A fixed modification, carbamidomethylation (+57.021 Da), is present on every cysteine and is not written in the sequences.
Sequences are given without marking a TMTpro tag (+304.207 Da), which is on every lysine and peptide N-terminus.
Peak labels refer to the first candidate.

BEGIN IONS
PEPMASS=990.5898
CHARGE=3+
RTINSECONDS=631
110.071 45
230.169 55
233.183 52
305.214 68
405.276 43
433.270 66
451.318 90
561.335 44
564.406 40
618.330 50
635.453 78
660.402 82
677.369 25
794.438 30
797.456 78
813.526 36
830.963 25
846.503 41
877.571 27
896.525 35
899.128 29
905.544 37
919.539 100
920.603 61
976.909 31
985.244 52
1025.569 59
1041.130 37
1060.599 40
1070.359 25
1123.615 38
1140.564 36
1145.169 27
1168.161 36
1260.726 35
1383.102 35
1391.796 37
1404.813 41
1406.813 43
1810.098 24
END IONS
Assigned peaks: 451.318 -> y1, 564.406 -> y2, 635.453 -> y3, 920.603 -> y6, 846.503 -> y18+++, 433.270 -> b1, 561.335 -> b2, 660.402 -> b3, 797.456 -> b4, 896.525 -> b5, 1025.569 -> b6, 618.330 -> b8++, 919.539 -> b11++, 1168.161 -> b16++, 1260.726 -> y18-NH3++, 405.276 -> a1, 110.071 -> imm H, 305.214 -> intact tag
Rank 1: QQVHVELD[-18.0106]VAKPDLTAALK
Chance of being right: 70%
Runners-up: QQVHVE[-18.0106]LDVAKPDLTAALK 15%
Same sequence; the site is what is uncertain.
Protein match: Glial fibrillary acidic protein (GFAP, P14136) | Measured neutral mass: 2968.748 Da

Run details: The biological material was derived from Homo sapiens. Sample details: run type: fraction series; material: spinal cord tissue; extract: high-pH reversed-phase peptide fraction; fraction: 24. The proteins were cleaved with trypsin. Mass spectrometer: Orbitrap Astral. Fragmentation method: HCD.